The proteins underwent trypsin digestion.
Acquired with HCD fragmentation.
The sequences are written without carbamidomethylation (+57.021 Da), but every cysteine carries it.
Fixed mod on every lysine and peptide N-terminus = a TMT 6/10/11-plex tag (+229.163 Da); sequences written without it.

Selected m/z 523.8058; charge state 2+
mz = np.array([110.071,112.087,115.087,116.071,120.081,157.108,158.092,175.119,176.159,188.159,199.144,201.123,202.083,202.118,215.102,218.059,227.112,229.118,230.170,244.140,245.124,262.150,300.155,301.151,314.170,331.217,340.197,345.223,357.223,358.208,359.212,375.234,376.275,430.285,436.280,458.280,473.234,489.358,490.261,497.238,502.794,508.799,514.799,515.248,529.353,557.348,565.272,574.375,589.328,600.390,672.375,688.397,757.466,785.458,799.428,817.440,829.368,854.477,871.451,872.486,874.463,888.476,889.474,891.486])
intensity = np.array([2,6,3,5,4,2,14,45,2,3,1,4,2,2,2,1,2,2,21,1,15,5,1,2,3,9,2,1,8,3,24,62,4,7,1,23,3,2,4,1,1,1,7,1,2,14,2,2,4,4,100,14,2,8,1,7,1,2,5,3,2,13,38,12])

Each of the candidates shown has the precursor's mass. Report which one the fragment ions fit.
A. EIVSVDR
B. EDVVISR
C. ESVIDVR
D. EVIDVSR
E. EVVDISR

E, EVVDISR. Matched fragment ions of the b and y series: 5 for A, 8 for B, 4 for C, 8 for D and 12 for E.

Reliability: almost certain, 99%
Ions assigned:
Imm-R-NH3	112.087
y1-H2O	157.108
y1-NH3	158.092
y1	175.119
internal-VV	199.144
internal-IS	201.123
internal-VD	215.102
internal-DI	229.118
whole tag	230.170
y2-H2O	244.140
y2-NH3	245.124
y2	262.150
internal-VVD	314.170
a1	331.217
y3-H2O	357.223
y3-NH3	358.208
b1	359.212
y3	375.234
a2	430.285
b2	458.280
y4-NH3	473.234
y4	490.261
p-H2O²⁺	514.799
a3	529.353
b3	557.348
y5	589.328
b4	672.375
y6	688.397
a5	757.466
b5	785.458
b6-H2O	854.477
b6	872.486